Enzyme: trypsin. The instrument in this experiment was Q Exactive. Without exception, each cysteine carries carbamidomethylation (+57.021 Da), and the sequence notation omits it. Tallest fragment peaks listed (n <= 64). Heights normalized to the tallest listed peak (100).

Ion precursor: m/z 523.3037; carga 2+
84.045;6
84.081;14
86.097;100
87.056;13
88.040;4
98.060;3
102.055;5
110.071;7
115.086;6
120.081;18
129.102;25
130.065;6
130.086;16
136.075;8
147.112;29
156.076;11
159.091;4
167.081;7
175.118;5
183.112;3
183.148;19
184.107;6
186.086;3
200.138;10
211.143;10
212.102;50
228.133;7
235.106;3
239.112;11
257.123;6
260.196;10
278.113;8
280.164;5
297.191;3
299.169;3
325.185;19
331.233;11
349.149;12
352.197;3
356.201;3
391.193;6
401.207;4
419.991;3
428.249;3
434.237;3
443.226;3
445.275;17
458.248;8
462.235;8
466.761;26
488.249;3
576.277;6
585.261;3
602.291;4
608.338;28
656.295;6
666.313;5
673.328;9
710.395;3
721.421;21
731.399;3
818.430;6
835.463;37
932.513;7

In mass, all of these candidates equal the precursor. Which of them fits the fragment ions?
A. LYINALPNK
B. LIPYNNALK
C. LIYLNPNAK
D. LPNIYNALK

LPNIYNALK, candidate D. Matched b and y ions: 3 for A, 7 for B, 3 for C and 11 for D.

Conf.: 99%
Explained peaks:
  147.112 y1
  260.196 y2
  331.233 y3
  445.275 y4
  608.338 y5
  721.421 y6
  835.463 y7
  932.513 y8
  466.761 y8²⁺
  211.143 b2
  325.185 b3
  129.102 y1-H2O
  130.086 y1-NH3
  428.249 y4-NH3
  818.430 y7-NH3
  458.248 y8-NH3²⁺
  183.148 a2
  297.191 a3
  184.107 int PN-CO
  186.086 int NA
  200.138 int NI-CO
  212.102 int PN
  228.133 int NI
  278.113 int YN
  299.169 int NAL
  349.149 int YNA
  391.193 int NIY
  462.235 int IYNA
  488.249 int PNIY
  602.291 int PNIYN
  673.328 int PNIYNA
  84.081 K-NH3 immonium
  86.097 L/I immonium
  87.056 N immonium
  136.075 Y immonium